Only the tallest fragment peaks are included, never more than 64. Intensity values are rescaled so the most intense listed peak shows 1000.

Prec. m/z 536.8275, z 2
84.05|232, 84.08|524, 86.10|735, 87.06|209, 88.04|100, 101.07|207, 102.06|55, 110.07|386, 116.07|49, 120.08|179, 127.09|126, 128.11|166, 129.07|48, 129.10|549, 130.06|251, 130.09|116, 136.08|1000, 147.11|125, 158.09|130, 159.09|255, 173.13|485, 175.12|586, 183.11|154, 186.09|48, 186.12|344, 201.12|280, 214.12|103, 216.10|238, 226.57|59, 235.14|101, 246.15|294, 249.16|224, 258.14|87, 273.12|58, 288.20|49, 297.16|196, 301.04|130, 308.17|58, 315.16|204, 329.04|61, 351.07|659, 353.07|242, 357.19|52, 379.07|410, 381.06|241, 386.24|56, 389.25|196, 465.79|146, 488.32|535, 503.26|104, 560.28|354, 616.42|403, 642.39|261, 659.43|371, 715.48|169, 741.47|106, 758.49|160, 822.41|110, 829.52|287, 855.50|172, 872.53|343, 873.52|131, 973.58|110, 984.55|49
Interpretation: VTNVK[Carbamyl]VTLR, probability 90%
PTMs: carbamylation on K5
Chemical formula: C46H85N15O14
Mass error: +0.4 ppm
Matched intensity: 36%
Bond coverage: 8 of 8
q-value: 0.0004
Protein match: Heat shock protein 75 kDa, mitochondrial (TRAP1, Q12931)
Position in protein: 594-602
Species: Homo sapiens
Measured neutral mass: 1071.640 Da
Stretches of unproven order: none
Marked peaks:
86.10,immonium L/I
175.12,y1
488.32,y4
173.13,a2
659.43,y5
872.53,y7
201.12,b2
642.39,y5-17
87.06,immonium N
315.16,b3
297.16,b3-18
389.25,y3
855.50,y7-17
758.49,y6
183.11,b2-18
158.09,y1-17
973.58,y8
741.47,y6-17
288.20,y2

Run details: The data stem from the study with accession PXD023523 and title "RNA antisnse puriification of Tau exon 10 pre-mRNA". The sample under study is from Homo sapiens. The protease used was trypsin. The mass spectrometer used was Q Exactive HF, with HCD as the fragmentation method.